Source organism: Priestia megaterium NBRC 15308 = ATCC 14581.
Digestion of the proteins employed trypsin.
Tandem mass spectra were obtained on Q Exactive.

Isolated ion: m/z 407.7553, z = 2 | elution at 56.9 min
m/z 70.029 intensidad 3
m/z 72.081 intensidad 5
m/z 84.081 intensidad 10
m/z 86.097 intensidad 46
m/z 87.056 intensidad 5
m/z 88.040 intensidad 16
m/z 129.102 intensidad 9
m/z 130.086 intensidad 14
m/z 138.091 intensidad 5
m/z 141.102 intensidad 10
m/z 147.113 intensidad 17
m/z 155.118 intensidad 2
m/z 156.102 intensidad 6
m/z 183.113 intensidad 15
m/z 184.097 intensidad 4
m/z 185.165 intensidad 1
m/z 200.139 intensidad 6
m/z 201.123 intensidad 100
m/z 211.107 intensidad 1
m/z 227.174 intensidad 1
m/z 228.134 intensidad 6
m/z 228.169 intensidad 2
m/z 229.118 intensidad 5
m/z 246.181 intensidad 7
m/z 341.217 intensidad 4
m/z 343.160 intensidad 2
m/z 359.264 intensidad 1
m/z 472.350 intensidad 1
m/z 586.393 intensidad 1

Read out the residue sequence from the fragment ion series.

Charge 2+ and m/z 407.7553 put the neutral mass of the precursor at 813.496 Da.

Reading from the C-terminal end, the y series starts at water plus a proton (19.018):
y1 147.113: +128.095 = K
y2 246.181: +99.068 = V
y3 359.264: +113.083 = L/I
y4 472.350: +113.086 = L/I
y5 586.393: +114.043 = N
From the final y ion to the whole peptide (MH+): 228.11 = a mass that would fit D + L/I, or E + V, or M + P

Start at 1.007 (a proton) and follow the b series from the N-terminus:
b2 229.118: +228.111 = a mass that would fit D + L/I, or E + V, or M + P
b3 343.160: +114.042 = N

These steps get as far as [228.111 Da]NLLVK, leaving the gaps open. Any L could be I.

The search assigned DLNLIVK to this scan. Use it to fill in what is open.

228.111: DL, 228.111 by calculation
Its calculated mass is 813.496 Da, and the precursor gives 813.496.

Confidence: 99%
Marked peaks:
m/z 147.11: y1 +K
m/z 246.18: y2 +V
m/z 359.26: y3 +I
m/z 472.35: y4 +L
m/z 586.39: y5 +N
m/z 229.12: b2 +DL
m/z 343.16: b3 +N
m/z 129.10: y1-H2O
m/z 130.09: y1-NH3
m/z 228.17: y2-H2O
m/z 211.11: b2-H2O
m/z 88.04: a1
m/z 201.12: a2
m/z 200.14: int(LN-CO)
m/z 227.17: int(LI)
m/z 228.13: int(LN)
m/z 341.22: int(LNL)
m/z 72.08: immonium V
m/z 84.08: immonium K-NH3
m/z 86.10: immonium L/I
m/z 87.06: immonium N